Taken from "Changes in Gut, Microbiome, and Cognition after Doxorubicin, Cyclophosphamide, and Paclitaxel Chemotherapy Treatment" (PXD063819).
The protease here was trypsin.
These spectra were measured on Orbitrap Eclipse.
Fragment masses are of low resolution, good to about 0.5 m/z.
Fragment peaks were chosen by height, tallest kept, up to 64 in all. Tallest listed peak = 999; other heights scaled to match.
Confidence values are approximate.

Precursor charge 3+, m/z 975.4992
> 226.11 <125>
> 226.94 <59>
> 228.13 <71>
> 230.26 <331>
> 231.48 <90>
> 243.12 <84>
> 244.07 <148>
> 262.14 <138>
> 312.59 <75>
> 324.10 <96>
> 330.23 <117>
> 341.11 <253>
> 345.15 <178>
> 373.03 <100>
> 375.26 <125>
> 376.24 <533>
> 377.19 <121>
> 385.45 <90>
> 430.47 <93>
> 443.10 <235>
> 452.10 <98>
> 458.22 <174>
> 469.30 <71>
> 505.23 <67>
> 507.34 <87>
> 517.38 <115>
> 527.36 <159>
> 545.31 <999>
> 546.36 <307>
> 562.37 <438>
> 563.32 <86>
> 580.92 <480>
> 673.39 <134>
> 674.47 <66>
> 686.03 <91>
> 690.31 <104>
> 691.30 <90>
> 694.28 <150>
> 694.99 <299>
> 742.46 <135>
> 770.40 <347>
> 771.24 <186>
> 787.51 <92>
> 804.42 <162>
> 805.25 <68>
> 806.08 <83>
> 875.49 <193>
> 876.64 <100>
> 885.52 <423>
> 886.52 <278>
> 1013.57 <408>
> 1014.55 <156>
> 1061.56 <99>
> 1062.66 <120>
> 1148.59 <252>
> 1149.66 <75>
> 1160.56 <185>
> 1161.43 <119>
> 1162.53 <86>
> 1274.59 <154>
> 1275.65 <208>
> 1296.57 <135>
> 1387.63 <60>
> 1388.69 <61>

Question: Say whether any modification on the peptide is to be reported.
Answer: Yes. On the peptide: a TMT 6/10/11-plex tag on the N-terminus and a TMT 6/10/11-plex tag on K21.

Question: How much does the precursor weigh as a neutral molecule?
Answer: Neutral mass: 2923.476 Da; formula: (m/z − 1.00728) × 3.

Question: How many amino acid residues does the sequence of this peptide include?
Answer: A total of 21 residues.

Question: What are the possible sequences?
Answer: [TMT6plex]-DLSPQDQFNLIEFSGEANQWK[TMT6plex] - 99%

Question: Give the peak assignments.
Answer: y1 +K[TMT6plex] 376.24; y2 +W 562.37; y3 +Q 690.31; y4 +N 804.42; y5 +A 875.49; y7 +GE 1061.56; y8 +S 1148.59; b1 +[TMT6plex]-D 345.15; b2 +L 458.22; b3 +S 545.31; b5 +PQ 770.40; b6 +D 885.52; b7 +Q 1013.57; b8 +F 1160.56; b8++ 580.92; b9 +N 1274.59; b10 +L 1387.63; b10++ 694.28; y3-NH3 673.39; b3-H2O 527.36; a3 517.38; y1 iso1 377.19; b3 iso1 546.36; y2 iso1 563.32; y3-NH3 iso1 674.47; b5 iso1 771.24; y4 iso1 805.25; y5 iso1 876.64; b6 iso1 886.52; b7 iso1 1014.55; y8 iso1 1149.66; b8 iso1 1161.43; b10 iso1 1388.69

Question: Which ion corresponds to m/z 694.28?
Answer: For m/z 694.28, the assignment is b10++: the first 10 residues (DLSPQDQFNL), charge 2+.

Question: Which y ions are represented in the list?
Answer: y1, y2, y3, y4, y5, y7 and y8.